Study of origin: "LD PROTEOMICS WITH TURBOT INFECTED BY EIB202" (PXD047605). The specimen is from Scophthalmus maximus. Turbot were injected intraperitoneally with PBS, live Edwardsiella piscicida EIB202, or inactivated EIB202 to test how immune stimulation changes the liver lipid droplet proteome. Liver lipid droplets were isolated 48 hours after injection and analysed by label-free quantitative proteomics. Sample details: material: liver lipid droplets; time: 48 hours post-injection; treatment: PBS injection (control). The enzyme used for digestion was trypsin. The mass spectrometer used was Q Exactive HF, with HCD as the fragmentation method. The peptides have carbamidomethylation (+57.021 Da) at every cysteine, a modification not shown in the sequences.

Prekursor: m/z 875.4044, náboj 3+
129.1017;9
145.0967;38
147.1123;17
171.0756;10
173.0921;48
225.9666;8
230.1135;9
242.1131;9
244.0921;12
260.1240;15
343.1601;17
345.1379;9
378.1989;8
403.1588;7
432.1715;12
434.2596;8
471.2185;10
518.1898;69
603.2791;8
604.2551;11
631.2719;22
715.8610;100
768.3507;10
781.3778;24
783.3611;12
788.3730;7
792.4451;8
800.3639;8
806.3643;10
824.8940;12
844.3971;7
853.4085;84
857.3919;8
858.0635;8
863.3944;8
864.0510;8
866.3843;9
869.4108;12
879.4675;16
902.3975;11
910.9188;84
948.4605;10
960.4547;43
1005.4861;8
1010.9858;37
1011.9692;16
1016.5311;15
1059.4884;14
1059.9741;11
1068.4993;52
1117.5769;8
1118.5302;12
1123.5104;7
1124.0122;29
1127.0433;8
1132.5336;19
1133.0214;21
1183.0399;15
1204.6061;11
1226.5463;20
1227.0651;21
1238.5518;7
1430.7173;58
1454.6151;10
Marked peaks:
* 129.1017 = y(1)-H2O
* 145.0967 = a(2)
* 147.1123 = y(1)
* 173.0921 = b(2)
* 230.1135 = int. TQ
* 242.1131 = b(3)-H2O
* 244.0921 = int. QD
* 260.1240 = b(3)
* 343.1601 = b(4)-H2O
* 345.1379 = int. TQD
* 432.1715 = int. STQD
* 434.2596 = y(4)
* 471.2185 = b(5)-H2O
* 604.2551 = b(6)
* 715.8610 = y(14)^2+
* 781.3778 = y(15)^2+
* 792.4451 = y(8)
* 824.8940 = y(16)^2+
* 844.3971 = y(17)-H2O^2+
* 853.4085 = y(17)^2+
* 869.4108 = prec-H2O^3+
* 879.4675 = y(9)
* 902.3975 = y(18)-NH3^2+
* 910.9188 = y(18)^2+
* 960.4547 = y(19)^2+
* 1010.9858 = y(20)^2+
* 1016.5311 = y(10)
* 1059.4884 = y(21)-H2O^2+
* 1059.9741 = y(21)-NH3^2+
* 1068.4993 = y(21)^2+
* 1117.5769 = y(11)
* 1123.5104 = y(22)-H2O^2+
* 1124.0122 = y(22)-NH3^2+
* 1132.5336 = y(22)^2+
* 1183.0399 = y(23)^2+
* 1204.6061 = y(12)
* 1226.5463 = y(24)^2+
* 1430.7173 = y(14)
First choice: TASTQDTVN[Deamidated]GSMPESTHSSSLASSLK
Estimated confidence: very high, 99%
Modified residues: deamidation on N9; Molecular formula: C105H174N30O46S; Monoisotopic mass: 2623.1919 Da; Precursor mass error: -0.2 ppm; Intensity explained: 74%; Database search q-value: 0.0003; Neutral mass: 2623.191 Da; Residues the ladder does not order: T1-A2, P13-E14, S19-A22, S23-L25